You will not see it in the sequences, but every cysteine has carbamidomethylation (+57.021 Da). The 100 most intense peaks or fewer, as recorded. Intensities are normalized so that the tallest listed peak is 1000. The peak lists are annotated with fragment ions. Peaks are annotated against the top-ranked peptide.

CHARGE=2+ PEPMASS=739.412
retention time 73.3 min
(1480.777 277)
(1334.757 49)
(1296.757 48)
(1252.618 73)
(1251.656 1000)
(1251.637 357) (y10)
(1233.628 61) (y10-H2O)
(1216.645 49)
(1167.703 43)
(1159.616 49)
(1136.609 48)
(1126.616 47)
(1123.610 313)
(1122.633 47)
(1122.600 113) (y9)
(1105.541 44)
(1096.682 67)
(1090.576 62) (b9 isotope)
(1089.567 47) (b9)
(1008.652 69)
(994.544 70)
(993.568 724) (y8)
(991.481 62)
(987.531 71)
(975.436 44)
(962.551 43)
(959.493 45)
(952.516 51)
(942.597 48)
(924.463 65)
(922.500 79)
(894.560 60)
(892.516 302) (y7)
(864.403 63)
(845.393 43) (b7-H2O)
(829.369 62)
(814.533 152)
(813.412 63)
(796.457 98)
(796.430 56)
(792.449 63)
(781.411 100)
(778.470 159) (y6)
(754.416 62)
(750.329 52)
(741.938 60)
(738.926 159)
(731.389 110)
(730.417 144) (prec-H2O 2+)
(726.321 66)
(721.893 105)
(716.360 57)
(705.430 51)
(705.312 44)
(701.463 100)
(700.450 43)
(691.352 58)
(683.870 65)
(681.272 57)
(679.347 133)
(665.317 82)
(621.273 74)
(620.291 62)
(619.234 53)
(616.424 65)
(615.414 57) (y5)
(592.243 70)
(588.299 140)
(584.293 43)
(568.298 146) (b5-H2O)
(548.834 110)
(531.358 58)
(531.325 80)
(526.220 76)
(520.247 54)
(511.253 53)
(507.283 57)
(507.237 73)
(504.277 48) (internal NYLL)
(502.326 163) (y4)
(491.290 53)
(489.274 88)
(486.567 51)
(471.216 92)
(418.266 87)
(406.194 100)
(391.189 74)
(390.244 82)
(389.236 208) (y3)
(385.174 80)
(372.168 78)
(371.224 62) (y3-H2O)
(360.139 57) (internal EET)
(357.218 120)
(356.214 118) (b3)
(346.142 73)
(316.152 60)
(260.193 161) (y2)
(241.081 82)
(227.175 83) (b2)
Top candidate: LIEETNYLLELK
P(correct): 0.99
Competing matches: none
PTMs: none
Formula: C68H112N14O22
Calculated mass: 1476.8076 Da
Cleavages seen: 9 of 11
Order not shown by the fragments: L11-K12

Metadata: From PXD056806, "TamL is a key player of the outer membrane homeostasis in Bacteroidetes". Organism: Flavobacterium johnsoniae. Conditions of this sample: medium: CYE medium. The proteins underwent trypsin digestion. The data come from timsTOF Pro.